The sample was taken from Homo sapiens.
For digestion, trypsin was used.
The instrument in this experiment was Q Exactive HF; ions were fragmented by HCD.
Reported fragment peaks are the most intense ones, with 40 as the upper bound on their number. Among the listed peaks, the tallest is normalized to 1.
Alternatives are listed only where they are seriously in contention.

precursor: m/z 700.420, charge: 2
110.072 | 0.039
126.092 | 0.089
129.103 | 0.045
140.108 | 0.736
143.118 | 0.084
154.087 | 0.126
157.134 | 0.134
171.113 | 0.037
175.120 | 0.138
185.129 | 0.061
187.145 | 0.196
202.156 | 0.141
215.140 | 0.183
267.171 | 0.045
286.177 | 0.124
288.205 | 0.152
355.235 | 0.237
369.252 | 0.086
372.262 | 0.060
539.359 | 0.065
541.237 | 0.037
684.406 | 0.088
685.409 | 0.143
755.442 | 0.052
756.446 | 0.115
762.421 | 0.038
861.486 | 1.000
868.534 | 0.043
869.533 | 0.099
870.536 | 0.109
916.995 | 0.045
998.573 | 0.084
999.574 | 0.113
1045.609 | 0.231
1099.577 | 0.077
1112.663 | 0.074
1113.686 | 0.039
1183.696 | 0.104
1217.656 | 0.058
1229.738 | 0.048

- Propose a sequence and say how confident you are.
  #1 GIK(prop)K(prop)PFTEVIR	fairly confident

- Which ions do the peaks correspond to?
  143.118,a2
171.113,b2
175.120,y1
288.205,y2
355.235,b3
539.359,b4
861.486,y7
1045.609,y8
1229.738,y9